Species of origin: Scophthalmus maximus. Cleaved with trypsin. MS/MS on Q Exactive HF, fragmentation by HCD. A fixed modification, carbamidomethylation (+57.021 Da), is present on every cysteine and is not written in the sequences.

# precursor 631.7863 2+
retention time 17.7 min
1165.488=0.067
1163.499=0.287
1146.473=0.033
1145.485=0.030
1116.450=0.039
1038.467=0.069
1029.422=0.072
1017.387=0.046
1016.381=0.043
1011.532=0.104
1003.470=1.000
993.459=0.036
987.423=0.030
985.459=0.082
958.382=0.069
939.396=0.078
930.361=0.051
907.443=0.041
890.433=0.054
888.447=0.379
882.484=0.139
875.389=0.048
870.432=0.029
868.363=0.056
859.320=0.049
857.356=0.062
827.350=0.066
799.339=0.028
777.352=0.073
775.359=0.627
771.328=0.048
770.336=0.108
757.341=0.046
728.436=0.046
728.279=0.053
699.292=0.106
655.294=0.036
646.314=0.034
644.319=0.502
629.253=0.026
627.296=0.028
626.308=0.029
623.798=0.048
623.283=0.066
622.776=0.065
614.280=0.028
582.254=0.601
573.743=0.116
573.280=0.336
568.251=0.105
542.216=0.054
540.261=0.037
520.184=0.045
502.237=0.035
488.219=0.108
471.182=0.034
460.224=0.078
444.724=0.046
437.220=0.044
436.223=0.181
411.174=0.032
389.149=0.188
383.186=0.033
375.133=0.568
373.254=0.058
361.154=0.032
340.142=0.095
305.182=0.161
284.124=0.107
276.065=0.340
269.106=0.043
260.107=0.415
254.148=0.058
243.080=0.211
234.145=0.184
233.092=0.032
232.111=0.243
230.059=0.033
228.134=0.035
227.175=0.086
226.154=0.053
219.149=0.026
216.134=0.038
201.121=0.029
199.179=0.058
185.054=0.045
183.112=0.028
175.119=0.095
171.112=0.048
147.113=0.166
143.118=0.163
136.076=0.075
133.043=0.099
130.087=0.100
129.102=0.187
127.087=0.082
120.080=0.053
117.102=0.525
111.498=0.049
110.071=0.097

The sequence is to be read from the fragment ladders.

Precursor m/z = 631.7863, charge = 2+, neutral mass = 1261.558 Da.

Take water plus a proton (19.018) as the start and read the y series from the C-terminus:
y1 147.113: +128.095 = K
y2 234.145: +87.032 = S
y3 305.182: +71.037 = A
y4 436.223: +131.041 = M
y5 573.280: +137.057 = H
y6 644.319: +71.039 = A
y7 775.359: +131.040 = M
y8 888.447: +113.088 = L/I
y9 1003.470: +115.023 = D
y10 1163.499: +160.029 = C(+57.02)
Step from the last y ion to MH+: 99.07 = V

b ladder as read from the N-terminus, with a proton (1.007) as the base:
b2 260.107: +259.100 = a gap consistent with C(+57.02) + V, or M + Q
b3 375.133: +115.026 = D
b4 488.219: +113.086 = L/I
b ion 827.350: +339.131 = an open gap
b ion 958.382: +131.032 = M
b ion 1029.422: +71.040 = A
b ion 1116.450: +87.028 = S
MH+ - H2O - last b ion: 128.10 = K

The peptide VCDLMAHMASK is the match, with a theoretical mass of 1261.562 Da. The ladders do not distinguish L from I.

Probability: 99%
Interpreted peaks:
110.071  immonium H
129.102  y1-H2O
130.087  y1-NH3
133.043  immonium C(cam)
147.113  y1
216.134  y2-H2O
232.111  a2
234.145  y2
260.107  b2
269.106  internal-HM
276.065  internal-CD
305.182  y3
340.142  internal-MAH
375.133  b3
389.149  internal-CDL
436.223  y4
444.724  y8++
460.224  a4
471.182  internal-MAHM
488.219  b4
502.237  y9++
573.280  y5
573.743  y10-NH3++
582.254  y10++
622.776  parent-H2O++
623.283  parent-NH3++
626.308  y6-H2O
627.296  y6-NH3
644.319  y6
757.341  y7-H2O
775.359  y7
827.350  b7
870.432  y8-H2O
888.447  y8
958.382  b8
985.459  y9-H2O
1003.470  y9
1029.422  b9
1116.450  b10
1145.485  y10-H2O
1146.473  y10-NH3
1163.499  y10